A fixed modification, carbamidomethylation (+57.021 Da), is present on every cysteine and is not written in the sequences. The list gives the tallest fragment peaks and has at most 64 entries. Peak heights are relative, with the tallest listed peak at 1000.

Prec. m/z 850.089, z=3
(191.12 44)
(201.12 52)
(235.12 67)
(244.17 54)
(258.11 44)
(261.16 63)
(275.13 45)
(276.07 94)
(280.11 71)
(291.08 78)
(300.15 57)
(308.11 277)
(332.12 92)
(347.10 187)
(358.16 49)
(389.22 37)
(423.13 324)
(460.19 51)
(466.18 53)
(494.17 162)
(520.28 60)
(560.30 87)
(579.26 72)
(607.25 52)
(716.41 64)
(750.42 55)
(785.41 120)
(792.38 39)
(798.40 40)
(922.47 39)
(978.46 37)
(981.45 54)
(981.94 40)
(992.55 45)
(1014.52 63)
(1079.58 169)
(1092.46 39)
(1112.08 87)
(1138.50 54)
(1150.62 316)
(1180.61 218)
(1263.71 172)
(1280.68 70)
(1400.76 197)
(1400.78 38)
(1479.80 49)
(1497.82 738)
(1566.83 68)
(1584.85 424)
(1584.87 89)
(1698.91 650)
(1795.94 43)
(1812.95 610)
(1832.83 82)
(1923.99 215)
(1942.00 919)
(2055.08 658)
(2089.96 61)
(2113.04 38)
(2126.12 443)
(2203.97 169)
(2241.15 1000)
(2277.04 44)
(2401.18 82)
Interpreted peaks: 560.30 (y5), 716.41 (y6 +R), 992.55 (y8 +YL), 1079.58 (y9 +S), 1150.62 (y10 +A), 1263.71 (y11 +L), 1400.76 (y12 +H), 1497.82 (y13 +P), 1584.85 (y14 +S), 1812.95 (y16 +DI), 1942.00 (y17 +E), 2055.08 (y18 +L), 2126.12 (y19 +A), 2241.15 (y20 +D), 2401.18 (y21 +C), 308.11 (b2 +FC), 423.13 (b3 +D), 494.17 (b4 +A), 607.25 (b5 +L), 1479.80 (y13-18), 1566.83 (y14-18), 1795.94 (y16-17), 1923.99 (y17-18), 1112.08 (y20-18^2), 280.11 (a2), 466.18 (a4), 579.26 (a5), 201.12 (IS internal), 235.12 (PH internal), 276.07 (CD internal), 300.15 (DAL internal), 347.10 (CDA internal), 358.16 (LED internal), 460.19 (CDAL internal)
Candidate sequences:
- FCDALEDISPHLASYLRPSQTK | 0.99
Molecular formula: C112H174N30O36S | Calculated monoisotopic mass: 2547.2428 Da | Intensity explained: 76% | Bond coverage: 15 of 21 | Protein match: Caspase-3 (NEMVEDRAFT_v1g234845, A7S364) | Location: 71-92 | Taxon: Nematostella vectensis

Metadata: The analysed material came from Nematostella vectensis. The proteins had been digested by trypsin. Mass spectrometer: Q Exactive. The software merged each recognised isotope cluster into one peak at charge 1.